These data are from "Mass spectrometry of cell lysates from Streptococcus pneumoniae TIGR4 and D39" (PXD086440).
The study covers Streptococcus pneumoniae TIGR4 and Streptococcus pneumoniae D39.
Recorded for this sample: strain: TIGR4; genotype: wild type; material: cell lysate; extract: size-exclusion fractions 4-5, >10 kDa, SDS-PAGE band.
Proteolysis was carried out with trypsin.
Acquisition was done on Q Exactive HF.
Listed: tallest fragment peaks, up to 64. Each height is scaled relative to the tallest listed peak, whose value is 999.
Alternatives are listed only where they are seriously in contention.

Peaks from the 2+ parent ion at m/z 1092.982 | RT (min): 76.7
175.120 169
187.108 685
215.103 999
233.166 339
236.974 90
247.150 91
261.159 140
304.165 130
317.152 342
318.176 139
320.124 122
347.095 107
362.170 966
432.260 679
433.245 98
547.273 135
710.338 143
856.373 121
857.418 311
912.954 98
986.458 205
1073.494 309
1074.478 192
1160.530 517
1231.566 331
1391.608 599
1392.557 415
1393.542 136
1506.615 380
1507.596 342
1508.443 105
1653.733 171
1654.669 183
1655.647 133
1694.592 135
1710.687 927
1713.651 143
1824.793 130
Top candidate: DVFLGFDC(+57.02)ASSEFYDKER
Certainty: possible, 50%
Other contenders: DVFIGFDC(+57.02)ASSEFYDKER (possible, 50%)
These differ only by I and L, which have the same mass.
Ion assignments for the first candidate:
175.120 169 y1
187.108 685 a2
215.103 999 b2
233.166 339 FL-CO internal
236.974 90 ?
247.150 91 ?
261.159 140 FL internal
304.165 130 y2
317.152 342 ?
318.176 139 ?
320.124 122 GFD internal
347.095 107 ?
362.170 966 b3
432.260 679 y3
433.245 98 ?
547.273 135 y4
710.338 143 y5
856.373 121 ?
857.418 311 y6
912.954 98 ?
986.458 205 y7
1073.494 309 y8
1074.478 192 ?
1160.530 517 y9
1231.566 331 y10
1391.608 599 y11
1392.557 415 ?
1393.542 136 ?
1506.615 380 y12
1507.596 342 ?
1508.443 105 ?
1653.733 171 ?
1654.669 183 ?
1655.647 133 ?
1694.592 135 ?
1710.687 927 y14
1713.651 143 ?
1824.793 130 ?